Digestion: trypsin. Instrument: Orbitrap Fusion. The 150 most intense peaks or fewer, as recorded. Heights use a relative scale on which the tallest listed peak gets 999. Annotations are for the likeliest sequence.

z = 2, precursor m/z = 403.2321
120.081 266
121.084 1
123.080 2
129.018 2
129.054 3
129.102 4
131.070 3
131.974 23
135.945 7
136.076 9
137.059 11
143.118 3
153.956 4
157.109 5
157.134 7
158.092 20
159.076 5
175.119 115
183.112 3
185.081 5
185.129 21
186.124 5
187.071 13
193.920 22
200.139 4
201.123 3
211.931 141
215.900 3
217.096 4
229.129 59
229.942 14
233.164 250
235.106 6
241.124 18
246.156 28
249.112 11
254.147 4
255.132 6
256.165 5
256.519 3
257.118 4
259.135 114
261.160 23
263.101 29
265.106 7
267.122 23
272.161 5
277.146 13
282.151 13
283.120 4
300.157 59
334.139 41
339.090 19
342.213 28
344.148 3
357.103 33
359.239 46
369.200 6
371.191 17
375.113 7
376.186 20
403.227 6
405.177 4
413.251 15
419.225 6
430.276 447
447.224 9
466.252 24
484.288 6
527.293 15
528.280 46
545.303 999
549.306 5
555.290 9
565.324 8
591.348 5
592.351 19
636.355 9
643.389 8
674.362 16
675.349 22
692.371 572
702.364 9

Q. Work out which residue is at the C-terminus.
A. Arginine [R].

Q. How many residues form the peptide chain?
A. Its length is 7 residues.

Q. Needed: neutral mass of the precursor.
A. 804.450 Da, which is the difference m/z − 1.00728 multiplied by 2.

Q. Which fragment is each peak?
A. y1 175.119, y2 246.156, y3 359.239, y4 430.276, y5 545.303, y6 692.371, b2 261.160, b3 376.186, b4 447.224, y1-H2O 157.109, y1-NH3 158.092, y2-NH3 229.129, y3-NH3 342.213, y4-NH3 413.251, y5-H2O 527.293, y5-NH3 528.280, y6-H2O 674.362, y6-NH3 675.349, a2 233.164, a4 419.225, AL-CO internal 157.134, DA-CO internal 159.076, AL internal 185.129, DA internal 187.071, FD-CO internal 235.106, ALA internal 256.165, FD internal 263.101, DAL internal 300.157, FDA internal 334.139, DALA internal 371.191, Imm-F 120.081, Imm-F M+1 121.084

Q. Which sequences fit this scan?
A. LFDALAR
Match confidence: confident, 99%
Also possible: none close

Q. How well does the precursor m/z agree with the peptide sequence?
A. Computed m/z 403.2320, giving +0.3 ppm error.

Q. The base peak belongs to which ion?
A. The peak at m/z 545.303 is assigned to y5, which represents the last 5 residues (DALAR), charge 1+.

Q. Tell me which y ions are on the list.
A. y1, y2, y3, y4, y5 and y6.

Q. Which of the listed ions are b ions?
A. b2, b3 and b4.